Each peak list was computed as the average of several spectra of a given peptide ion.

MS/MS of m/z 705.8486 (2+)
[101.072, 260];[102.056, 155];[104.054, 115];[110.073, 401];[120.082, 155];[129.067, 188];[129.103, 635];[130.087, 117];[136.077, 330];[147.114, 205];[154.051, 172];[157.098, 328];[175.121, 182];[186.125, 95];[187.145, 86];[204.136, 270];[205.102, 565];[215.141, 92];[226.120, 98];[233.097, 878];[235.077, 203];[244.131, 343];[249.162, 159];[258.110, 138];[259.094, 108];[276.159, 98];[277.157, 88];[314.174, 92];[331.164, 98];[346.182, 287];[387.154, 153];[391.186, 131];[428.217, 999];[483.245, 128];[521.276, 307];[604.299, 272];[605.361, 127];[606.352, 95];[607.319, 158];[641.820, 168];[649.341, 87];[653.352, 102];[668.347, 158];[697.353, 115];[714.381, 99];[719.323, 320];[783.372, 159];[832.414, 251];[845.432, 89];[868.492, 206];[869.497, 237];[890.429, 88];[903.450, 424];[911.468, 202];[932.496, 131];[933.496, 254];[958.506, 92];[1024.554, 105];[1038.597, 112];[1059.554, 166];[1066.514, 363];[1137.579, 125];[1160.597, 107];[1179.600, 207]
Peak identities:
| m/z | ion |
|---|---|
| 147.114 | y1 |
| 204.136 | y2 |
| 521.276 | y5 |
| 668.347 | y6 |
| 783.372 | y7 |
| 911.468 | y8 |
| 1024.554 | y9 |
| 641.820 | y11²⁺ |
| 129.067 | b2 |
| 258.110 | b3 |
| 387.154 | b4 |
| 890.429 | b8 |
| 129.103 | y1-H2O |
| 130.087 | y1-NH3 |
| 186.125 | y2-H2O |
| 101.072 | a2 |
| 102.056 | imm E |
| 120.082 | imm F |
| 136.077 | imm Y |
Likeliest peptide: GAEELKDFPGYGK (prob. 99%)
Monoisotopic mass: 1409.6827 Da; Taxon: Escherichia coli; Order not shown by the fragments: G1-A2, P9-Y11

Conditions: Source species: Escherichia coli. Dissociation method: HCD.